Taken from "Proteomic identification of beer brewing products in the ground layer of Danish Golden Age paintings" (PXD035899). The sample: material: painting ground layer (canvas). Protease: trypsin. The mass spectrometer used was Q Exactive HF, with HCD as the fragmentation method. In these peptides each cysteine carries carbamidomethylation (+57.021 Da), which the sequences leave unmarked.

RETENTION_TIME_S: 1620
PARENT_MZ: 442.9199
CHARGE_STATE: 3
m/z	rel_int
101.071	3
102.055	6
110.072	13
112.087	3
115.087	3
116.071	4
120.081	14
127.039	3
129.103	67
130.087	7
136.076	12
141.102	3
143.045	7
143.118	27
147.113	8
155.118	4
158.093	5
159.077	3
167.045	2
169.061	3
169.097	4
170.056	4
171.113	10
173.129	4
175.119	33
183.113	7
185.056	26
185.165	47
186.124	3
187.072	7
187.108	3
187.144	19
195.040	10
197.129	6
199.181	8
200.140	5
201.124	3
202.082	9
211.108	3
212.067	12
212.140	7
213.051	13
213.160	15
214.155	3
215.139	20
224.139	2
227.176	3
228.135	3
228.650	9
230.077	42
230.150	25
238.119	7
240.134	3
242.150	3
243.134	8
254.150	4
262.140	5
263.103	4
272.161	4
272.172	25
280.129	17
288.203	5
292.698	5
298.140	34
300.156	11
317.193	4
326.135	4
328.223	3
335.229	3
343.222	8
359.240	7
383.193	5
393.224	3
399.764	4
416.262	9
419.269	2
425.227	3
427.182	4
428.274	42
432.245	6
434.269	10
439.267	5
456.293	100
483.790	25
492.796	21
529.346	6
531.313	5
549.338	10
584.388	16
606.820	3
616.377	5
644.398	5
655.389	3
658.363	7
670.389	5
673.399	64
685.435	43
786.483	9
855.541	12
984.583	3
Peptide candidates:
1. DNIEGITKPAIR [99%]
Modifications: none
Chemical formula: C57H99N17O19
Mass error: +5.7 ppm
Intensity explained: 40%
Cleavages seen: 10 of 11
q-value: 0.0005
From protein: Histone H4 (CAMPLR22A2D_LOCUS1956, A0A9R1ER62)
Residues: 25-36
Peak identities: {"y1": 175.119, "y2": 288.203, "y3": 359.240, "y4": 456.293, "y4++": 228.650, "y5": 584.388, "y5++": 292.698, "y6": 685.435, "y6++": 343.222, "y7++": 399.764, "y8": 855.541, "y8++": 428.274, "y9": 984.583, "y9++": 492.796, "y10++": 549.338, "b2": 230.077, "y1-NH3": 158.093, "y4-NH3": 439.267, "y8-H2O++": 419.269, "y9-H2O++": 483.790, "b2-H2O": 212.067, "b2-NH3": 213.051, "b3-NH3": 326.135, "a2": 202.082, "internal GIT-H2O": 254.150, "internal GIT": 272.161, "internal IEG": 300.156, "immonium E": 102.055, "immonium R-NH3": 112.087}